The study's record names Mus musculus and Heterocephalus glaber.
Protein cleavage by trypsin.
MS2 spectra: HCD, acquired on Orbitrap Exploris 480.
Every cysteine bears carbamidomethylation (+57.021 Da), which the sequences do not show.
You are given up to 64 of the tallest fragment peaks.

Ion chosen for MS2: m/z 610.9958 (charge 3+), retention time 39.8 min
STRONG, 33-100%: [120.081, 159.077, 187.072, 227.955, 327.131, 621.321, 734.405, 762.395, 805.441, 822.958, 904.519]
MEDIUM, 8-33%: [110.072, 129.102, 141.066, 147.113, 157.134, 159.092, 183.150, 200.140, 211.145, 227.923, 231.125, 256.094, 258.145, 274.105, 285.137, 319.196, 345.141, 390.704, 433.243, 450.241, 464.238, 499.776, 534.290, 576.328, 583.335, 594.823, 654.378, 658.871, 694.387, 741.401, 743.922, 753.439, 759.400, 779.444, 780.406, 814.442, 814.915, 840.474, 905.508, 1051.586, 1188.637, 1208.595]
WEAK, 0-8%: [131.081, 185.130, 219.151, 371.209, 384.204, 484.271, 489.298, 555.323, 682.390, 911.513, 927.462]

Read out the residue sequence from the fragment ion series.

A neutral mass of 1829.966 Da follows from the precursor at m/z 610.9958 with charge 3+.

y series | from C-terminus | start H2O + H+ (19.018):
y1 147.113: +128.095 = K
y3 319.196: +172.083 = a gap, perhaps A + T
y4 433.243: +114.047 = N
y5 534.290: +101.047 = T
y6 621.321: +87.031 = S
y7 734.405: +113.084 = L/I
y8 805.441: +71.036 = A
y9 904.519: +99.078 = V
y10 1051.586: +147.067 = F
y11 1188.637: +137.051 = H
MH+ minus the last y ion: 642.34 = an unassigned stretch

Take a proton (1.007) as the start and read the b series from the N-terminus:
b? 187.072: +186.065 = a gap, perhaps W, or A + D, or E + G
b? 274.105: +87.033 = S
b? 345.141: +71.036 = A
b? 780.406: +435.265 = an unassigned stretch
b? 927.462: +147.056 = F

Across the two ladders, b 345.141 to the complement of y 1188.637: 298.20 = an unassigned stretch

What the steps support is [186.065 Da]SA[298.20 Da]HFVALSTN[172.083 Da]K; they leave the rest open. I and L are not distinguished.

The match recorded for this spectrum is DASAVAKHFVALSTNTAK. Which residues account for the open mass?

Gap 186.065 -> DA (186.064)
Gap 298.20 -> VAK (298.200)
Gap 172.083 -> TA (172.085)
Total: 1829.964 Da calculated, 1829.966 Da from the precursor.

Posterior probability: 0.99
Assignments: {"159.077": "a2+", "805.441": "y8+", "187.072": "b2+", "621.321": "y6+", "734.405": "y7+", "762.395": "b8-H2O+", "120.081": "immonium F", "822.958": "y16++", "904.519": "y9+", "327.131": "b4-H2O+", "129.102": "y1-H2O+", "594.823": "y11++", "1188.637": "y11+", "1051.586": "y10+", "256.094": "b3-H2O+", "779.444": "y15++", "694.387": "y13++", "274.105": "b3+", "743.922": "y14++", "534.290": "y5+", "157.134": "internal AL-CO", "200.140": "y2-H2O+", "345.141": "b4+", "319.196": "y3+", "780.406": "b8+", "258.145": "internal SAV", "285.137": "internal HF", "390.704": "b8++", "147.113": "y1+", "464.238": "b9++", "814.442": "y16-NH3++", "110.072": "immonium H", "433.243": "y4+", "658.871": "y12++", "927.462": "b9+", "185.130": "internal AL", "484.271": "internal AKHF", "384.204": "internal HFV"}